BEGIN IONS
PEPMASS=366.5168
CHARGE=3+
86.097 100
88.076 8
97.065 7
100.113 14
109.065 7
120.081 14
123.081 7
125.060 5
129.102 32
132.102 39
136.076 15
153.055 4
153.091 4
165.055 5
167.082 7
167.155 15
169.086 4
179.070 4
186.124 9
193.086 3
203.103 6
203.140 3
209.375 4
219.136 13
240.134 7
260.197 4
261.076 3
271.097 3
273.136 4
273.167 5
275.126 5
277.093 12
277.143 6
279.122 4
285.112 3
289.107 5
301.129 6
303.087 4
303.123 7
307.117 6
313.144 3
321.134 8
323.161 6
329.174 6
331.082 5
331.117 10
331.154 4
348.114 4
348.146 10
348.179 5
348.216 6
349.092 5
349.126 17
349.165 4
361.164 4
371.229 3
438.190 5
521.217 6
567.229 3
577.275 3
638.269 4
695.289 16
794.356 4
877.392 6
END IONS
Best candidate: YHHEAGVTAL
Probability: 99%
Mods: none
Calculated mass: 1096.5302 Da
Error: -1.4 ppm
Share of listed intensity explained: 39%
Backbone bonds with an ion: 8 of 9
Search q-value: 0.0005
Protein: Ankyrin repeat and LEM domain-containing protein 2 (ANKLE2, Q86XL3)
Species: Homo sapiens
Measured neutral mass: 1096.529 Da
Order taken from the database: Y1-H2
Annotated peaks:
- 86.097: Imm-L/I
- 132.102: y1
- 136.076: Imm-Y
- 203.140: y2
- 273.136: a2
- 301.129: b2
- 348.146: b6^2
- 438.190: b3
- 567.229: b4
- 638.269: b5
- 695.289: b6
- 794.356: b7
- 877.392: b8-H2O

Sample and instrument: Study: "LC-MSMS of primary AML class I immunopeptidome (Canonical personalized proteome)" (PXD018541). Sample species: Homo sapiens. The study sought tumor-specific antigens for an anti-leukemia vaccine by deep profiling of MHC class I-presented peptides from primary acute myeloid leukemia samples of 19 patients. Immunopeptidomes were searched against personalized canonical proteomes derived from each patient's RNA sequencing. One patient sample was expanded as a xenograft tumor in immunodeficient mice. Sample conditions: material: leukemic blasts; clinical group: acute myeloid leukemia; extract: MHC class I peptides. Data were acquired on peptides that had not been treated with a protease. Spectrometer: Q Exactive HF.